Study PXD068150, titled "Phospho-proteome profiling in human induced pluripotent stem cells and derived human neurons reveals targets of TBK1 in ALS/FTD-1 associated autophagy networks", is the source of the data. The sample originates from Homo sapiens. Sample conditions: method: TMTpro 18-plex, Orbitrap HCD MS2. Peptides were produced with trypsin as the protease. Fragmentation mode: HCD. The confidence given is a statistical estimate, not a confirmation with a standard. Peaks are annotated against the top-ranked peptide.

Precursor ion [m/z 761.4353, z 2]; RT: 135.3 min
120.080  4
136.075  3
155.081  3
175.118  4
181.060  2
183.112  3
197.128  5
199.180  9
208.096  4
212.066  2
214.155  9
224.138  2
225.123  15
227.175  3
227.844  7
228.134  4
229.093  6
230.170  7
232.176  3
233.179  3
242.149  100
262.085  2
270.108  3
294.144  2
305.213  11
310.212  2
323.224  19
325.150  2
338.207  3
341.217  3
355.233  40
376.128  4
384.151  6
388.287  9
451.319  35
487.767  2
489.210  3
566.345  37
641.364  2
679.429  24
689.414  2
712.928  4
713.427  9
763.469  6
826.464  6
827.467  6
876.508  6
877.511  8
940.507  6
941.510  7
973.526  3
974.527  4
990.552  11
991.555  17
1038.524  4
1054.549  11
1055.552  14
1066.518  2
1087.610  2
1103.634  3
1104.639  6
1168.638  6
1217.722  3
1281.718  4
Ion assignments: 242.149: b2 | 355.233: b3 | 566.345: y2 | 451.319: y1 | 679.429: y3 | 225.123: b2-NH3 | 990.552: y6-CH4SO | 305.213: intact tag | 1054.549: y6 | 199.180: internal-LI-CO | 214.155: a2 | 229.093: internal-NN | 876.508: y5-CH4SO | 940.507: y5 | 826.464: y4 | 376.128: internal-NNM(+15.99) | 228.134: internal-IN | 489.210: internal-INNM(+15.99) | 338.207: b3-NH3 | 227.175: internal-LI | 1103.634: y7-CH4SO | 341.217: internal-LIN | 262.085: internal-NM(+15.99) | 224.138: b2-H2O
Leading candidate: IQLINNM(+15.99)LDK(+304.21)
Conf.: very high
Modifications: oxidation on M7 and a TMTpro tag on K10
Molecular formula: C60[13C]7H117N15[15N]2O20S
Mass error: +0.2 ppm
Explained intensity: 63%
Bonds covered: 8 of 9
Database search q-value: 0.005
Stretches of unproven order: I1-Q2